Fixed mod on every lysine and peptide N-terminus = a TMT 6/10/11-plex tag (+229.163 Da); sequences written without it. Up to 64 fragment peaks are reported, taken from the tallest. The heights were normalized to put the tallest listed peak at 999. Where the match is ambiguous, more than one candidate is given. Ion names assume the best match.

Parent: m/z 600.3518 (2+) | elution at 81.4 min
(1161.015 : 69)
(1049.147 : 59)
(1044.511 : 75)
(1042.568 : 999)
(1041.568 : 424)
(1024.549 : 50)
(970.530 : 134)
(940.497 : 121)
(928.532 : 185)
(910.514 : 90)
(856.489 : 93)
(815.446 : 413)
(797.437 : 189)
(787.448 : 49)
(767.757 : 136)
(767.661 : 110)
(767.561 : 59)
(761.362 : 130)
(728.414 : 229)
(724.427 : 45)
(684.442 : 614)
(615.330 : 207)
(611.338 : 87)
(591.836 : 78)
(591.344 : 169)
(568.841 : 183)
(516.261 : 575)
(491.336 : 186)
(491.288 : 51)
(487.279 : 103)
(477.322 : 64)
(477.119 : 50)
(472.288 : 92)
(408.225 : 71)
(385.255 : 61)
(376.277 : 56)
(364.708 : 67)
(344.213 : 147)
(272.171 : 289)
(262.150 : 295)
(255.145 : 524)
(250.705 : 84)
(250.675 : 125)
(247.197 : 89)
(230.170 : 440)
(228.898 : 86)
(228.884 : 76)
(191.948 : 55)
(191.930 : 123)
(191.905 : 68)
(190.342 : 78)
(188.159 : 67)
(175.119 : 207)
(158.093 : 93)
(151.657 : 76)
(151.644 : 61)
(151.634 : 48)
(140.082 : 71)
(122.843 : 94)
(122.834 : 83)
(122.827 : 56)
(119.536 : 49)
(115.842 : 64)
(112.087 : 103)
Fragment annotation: {"112.087": "imm(R-NH3)", "158.093": "y1-NH3", "175.119": "y1", "230.170": "whole tag", "255.145": "y2-NH3", "272.171": "y2", "344.213": "b1", "385.255": "y3", "472.288": "y4", "516.261": "b3", "591.344": "parent-H2O^2+", "591.836": "parent-NH3^2+", "615.330": "b4", "684.442": "y6", "728.414": "b5", "787.448": "a6", "797.437": "b6-H2O", "815.446": "b6", "856.489": "y8", "910.514": "b7-H2O", "928.532": "b7"}
First choice: NGDVLSIPR (almost certain, 99%)
Modified residues: only the fixed ones
Chemical formula: C49[13C]4H91N14[15N]O16
Monoisotopic mass: 1198.6873 Da
Mass error: +1.5 ppm
Bond coverage: 7 of 8
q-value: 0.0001
Observed mass: 1198.689 Da
Residues the ladder does not order: G2-D3

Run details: The sample material stems from Lacticaseibacillus rhamnosus. Conditions of this sample: strain: BS-Pro-8 (KCTC 15876BP); material: bacterial vesicles (extracellular vesicles and cell-derived vesicles, pooled); method: TMT 6-plex, nano-LC C18, Orbitrap Exploris 480; tmt channels: extracellular vesicles and cell-derived vesicles. The peptides result from digestion with trypsin. Ions fragmented via HCD.